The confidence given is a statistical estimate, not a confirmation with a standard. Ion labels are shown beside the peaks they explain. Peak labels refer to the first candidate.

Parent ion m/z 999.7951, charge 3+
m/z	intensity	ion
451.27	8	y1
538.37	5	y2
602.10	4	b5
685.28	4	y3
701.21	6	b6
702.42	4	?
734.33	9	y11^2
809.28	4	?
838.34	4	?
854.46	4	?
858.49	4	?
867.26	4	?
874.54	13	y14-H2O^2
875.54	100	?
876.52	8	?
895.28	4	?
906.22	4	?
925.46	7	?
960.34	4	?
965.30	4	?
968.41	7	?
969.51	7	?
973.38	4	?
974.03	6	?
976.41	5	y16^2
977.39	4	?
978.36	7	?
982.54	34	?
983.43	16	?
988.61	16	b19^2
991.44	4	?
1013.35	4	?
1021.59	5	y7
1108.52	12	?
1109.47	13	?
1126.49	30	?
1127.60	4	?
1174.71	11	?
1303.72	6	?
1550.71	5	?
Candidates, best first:
- (ac)-MEVEAVC(cam)GGAGEVEAQDSDPAPAFSK(tmtpro) | very likely
Modifications: acetylation on the N-terminus, carbamidomethylation on C7 and a TMTpro tag on K26; Molecular formula: C120[13C]7H198N30[15N]2O47S2; Bonds covered: 8 of 25; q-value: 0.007; From protein: Replication factor C subunit 2 (RFC2, P35250); Species: Homo sapiens; Order not shown by the fragments: M1-A5, C7-A10, G11-A15, Q16-D19, P20-A23

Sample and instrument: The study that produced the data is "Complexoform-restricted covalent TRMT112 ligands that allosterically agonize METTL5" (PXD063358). Sample: Homo sapiens. Ramos cells treated with competitors (50 µM, 3 h) then alkyne probes (10 µM, 1 h); lysate click-conjugated to biotin-azide, streptavidin-enriched, on-bead trypsin digest, TMT labelled, fractionated; C18 nanoLC, Orbitrap MS3-based TMT quantification. The sample: strain: Ramos; material: cells; extract: streptavidin enrichment of probe-labelled proteins (protein-directed ABPP); method: TMT multiplex, MS3, Orbitrap; multiplexed conditions: DMSO or competitors FWG-1A, FWG-1B, FWG-2A, FWG-2B (50 µM, 3 h) followed by alkyne probes FWG-3A, FWG-3B, FWG-4A, FWG-4B (10 µM, 1 h); fraction: 04. Peptides were generated by digestion with trypsin. These are CID spectra. Fragment tolerance: 0.5 m/z.